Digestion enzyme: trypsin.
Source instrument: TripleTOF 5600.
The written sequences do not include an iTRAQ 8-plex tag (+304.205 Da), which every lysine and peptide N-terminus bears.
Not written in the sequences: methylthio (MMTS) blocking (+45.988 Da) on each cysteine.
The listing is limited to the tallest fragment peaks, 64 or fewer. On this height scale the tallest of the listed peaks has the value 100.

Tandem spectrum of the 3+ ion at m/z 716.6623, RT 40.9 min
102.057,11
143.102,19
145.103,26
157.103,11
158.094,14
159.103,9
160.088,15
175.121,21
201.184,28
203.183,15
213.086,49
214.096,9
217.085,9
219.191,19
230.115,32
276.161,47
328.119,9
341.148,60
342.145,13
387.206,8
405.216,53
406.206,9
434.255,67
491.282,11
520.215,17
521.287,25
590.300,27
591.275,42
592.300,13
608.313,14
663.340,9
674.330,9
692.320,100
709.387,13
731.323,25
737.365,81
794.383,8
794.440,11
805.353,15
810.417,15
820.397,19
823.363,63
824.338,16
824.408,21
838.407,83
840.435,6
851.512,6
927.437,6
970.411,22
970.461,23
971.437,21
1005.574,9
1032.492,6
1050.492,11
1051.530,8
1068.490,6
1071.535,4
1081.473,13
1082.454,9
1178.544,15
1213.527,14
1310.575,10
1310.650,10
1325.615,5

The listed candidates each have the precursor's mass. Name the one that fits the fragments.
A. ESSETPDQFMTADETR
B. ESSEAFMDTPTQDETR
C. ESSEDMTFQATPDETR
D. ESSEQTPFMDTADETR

Candidate A, ESSETPDQFMTADETR. Counting the matched b and y ions gives 16 for A, 6 for B, 6 for C and 8 for D.

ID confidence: 0.99
Peak identities: 692.320: y6, 838.407: b5, 737.365: b4, 434.255: b1, 823.363: y7, 341.148: PDQ internal, 405.216: y3, 213.086: PD internal, 591.275: y5, 590.300: b3-H2O, 521.287: b2, 970.411: y8, 175.121: y1, 820.397: b5-H2O, 805.353: y7-H2O, 810.417: a5, 1178.544: b8, 608.313: b3, 158.094: y1-NH3, 1213.527: y10, 1081.473: y9-NH3, 1050.492: b7, 1310.575: y11, 387.206: y3-H2O, 1032.492: b7-H2O, 1325.615: b9